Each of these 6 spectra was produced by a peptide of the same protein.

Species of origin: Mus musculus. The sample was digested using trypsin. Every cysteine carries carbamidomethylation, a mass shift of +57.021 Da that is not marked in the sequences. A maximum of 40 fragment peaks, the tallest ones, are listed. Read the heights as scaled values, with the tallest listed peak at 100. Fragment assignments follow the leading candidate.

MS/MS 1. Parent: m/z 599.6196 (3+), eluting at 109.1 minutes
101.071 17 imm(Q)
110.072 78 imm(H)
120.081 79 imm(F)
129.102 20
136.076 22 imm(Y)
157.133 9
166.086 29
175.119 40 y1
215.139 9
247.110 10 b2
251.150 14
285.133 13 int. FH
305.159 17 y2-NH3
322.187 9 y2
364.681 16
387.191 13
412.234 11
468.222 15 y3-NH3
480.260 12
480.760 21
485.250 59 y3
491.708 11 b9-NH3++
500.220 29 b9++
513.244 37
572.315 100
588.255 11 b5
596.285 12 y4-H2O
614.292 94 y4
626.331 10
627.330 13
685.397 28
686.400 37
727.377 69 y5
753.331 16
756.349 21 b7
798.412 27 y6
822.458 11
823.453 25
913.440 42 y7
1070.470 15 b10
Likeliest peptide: VM[Oxidation]FHGPAQDALEYFR, 99%

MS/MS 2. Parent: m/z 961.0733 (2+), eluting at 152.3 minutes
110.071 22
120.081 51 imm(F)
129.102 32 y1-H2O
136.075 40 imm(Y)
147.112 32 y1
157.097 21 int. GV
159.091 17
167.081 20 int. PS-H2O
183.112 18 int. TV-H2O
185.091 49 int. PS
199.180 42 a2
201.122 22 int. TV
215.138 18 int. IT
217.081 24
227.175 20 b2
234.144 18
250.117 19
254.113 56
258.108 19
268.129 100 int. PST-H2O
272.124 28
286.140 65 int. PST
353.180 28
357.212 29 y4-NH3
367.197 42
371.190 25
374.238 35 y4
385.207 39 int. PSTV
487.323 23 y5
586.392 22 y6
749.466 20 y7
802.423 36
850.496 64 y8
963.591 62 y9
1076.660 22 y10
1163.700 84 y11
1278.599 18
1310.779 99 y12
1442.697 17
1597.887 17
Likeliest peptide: LLPSTVFSLITYVIAGVK, 99%

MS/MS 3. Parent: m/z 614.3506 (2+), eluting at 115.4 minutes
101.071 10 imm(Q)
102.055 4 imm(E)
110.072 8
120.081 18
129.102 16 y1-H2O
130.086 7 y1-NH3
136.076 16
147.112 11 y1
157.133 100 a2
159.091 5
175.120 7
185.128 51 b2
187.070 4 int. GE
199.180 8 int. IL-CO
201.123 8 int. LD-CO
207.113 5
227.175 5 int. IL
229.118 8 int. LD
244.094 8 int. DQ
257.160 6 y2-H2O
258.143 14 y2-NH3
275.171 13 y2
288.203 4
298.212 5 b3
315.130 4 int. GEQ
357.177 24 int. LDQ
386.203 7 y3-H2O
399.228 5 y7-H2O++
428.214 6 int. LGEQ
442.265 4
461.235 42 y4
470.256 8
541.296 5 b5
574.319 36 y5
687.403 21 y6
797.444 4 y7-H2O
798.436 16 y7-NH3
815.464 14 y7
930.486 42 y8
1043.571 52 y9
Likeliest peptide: AILDQLLGEQK, 99%

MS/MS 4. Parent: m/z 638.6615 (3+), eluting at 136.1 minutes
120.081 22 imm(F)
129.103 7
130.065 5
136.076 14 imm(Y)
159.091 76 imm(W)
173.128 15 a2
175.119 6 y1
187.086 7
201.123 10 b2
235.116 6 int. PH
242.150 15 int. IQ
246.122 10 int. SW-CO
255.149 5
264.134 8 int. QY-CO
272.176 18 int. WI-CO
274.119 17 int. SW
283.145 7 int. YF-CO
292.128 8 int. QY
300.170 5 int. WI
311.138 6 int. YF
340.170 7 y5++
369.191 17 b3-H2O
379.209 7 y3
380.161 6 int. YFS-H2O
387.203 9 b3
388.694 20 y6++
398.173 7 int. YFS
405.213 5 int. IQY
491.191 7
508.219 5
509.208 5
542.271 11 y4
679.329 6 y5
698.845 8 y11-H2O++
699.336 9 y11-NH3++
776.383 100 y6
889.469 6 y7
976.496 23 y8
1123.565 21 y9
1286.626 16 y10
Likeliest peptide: LSWIQYFSIPHYGFR, 99%

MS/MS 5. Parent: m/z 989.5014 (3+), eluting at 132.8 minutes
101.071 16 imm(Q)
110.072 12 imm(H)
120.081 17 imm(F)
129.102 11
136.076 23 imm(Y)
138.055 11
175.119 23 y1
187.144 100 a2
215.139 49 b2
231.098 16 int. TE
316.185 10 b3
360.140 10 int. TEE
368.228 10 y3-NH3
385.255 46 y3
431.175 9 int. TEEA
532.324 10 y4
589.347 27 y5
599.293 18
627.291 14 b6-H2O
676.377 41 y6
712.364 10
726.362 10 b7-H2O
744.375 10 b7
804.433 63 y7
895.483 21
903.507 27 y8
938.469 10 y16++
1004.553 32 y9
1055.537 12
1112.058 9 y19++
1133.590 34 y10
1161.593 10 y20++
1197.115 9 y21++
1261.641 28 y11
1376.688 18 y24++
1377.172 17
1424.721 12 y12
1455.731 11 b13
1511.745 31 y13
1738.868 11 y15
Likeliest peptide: TLTEEAVLSFHNISYQETVQSGFPLR, 99%

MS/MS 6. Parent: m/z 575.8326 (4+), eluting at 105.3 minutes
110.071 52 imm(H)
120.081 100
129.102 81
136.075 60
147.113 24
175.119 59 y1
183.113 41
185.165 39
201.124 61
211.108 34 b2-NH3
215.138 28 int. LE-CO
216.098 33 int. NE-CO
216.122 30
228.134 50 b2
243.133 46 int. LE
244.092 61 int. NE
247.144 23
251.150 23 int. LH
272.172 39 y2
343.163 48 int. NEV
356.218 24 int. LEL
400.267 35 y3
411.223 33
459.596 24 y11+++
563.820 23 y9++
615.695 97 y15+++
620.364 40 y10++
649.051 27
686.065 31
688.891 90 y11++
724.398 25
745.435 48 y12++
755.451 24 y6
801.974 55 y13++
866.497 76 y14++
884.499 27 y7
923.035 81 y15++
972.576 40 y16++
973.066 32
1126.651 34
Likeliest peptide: INEVLELLHLNKEQNIKPR, 99%

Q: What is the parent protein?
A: ATP-binding cassette sub-family G member 3 (Abcg3, Q99P81).

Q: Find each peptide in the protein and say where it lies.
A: TLTEEAVLSFHNISYQETVQSGFPLR (30-55), INEVLELLHLNKEQNIKPR (161-179), VMFHGPAQDALEYFR (257-271), AILDQLLGEQK (340-350), LLPSTVFSLITYVIAGVK (475-492), LSWIQYFSIPHYGFR (557-571).

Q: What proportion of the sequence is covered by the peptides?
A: covered=104; length=650 residues; coverage=16%